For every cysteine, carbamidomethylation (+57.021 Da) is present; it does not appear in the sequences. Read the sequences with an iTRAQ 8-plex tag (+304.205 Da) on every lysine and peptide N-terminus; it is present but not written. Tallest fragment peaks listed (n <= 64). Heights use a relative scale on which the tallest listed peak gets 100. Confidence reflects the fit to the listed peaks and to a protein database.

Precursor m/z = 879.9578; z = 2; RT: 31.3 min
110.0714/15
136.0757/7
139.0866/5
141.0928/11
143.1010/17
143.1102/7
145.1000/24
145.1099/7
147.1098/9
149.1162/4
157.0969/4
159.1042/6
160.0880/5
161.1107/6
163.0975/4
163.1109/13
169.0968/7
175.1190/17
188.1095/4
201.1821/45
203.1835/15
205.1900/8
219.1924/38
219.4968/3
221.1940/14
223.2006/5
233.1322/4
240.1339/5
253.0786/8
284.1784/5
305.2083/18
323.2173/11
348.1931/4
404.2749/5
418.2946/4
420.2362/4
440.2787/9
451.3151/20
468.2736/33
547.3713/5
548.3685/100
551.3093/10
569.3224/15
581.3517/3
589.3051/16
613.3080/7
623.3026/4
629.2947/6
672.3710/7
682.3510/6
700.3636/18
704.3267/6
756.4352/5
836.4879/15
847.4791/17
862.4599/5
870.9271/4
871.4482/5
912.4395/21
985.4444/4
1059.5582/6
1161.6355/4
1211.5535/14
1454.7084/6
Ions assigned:
m/z 136.0757: imm. Y
m/z 440.2787: a1
m/z 451.3151: y1
m/z 468.2736: b1
m/z 548.3685: y2
m/z 551.3093: b2-H2O
m/z 569.3224: b2
m/z 672.3710: a3
m/z 682.3510: b3-H2O
m/z 700.3636: b3
m/z 847.4791: y5
m/z 871.4482: parent-NH3^2
m/z 912.4395: b5
m/z 1059.5582: y7
m/z 1211.5535: b8
Best match: YTMPDPSDPK
Confidence: high, 99%
Mods: only the fixed ones
Error: -6.2 ppm
Share of listed intensity explained: 39%
Bond coverage: 6 of 9
Organism: Penaeus vannamei
Precursor neutral mass: 1757.901 Da
Termini: one end was not made by the enzyme
Stretches of unproven order: P4-D5, P6-D8

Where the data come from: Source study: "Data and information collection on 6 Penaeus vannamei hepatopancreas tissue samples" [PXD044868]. The sample comes from Penaeus vannamei. Sample conditions: material: hepatopancreas; treatment: white spot syndrome virus infection; time: 12 h post infection. Protease: trypsin. MS/MS acquired on Q Exactive HF.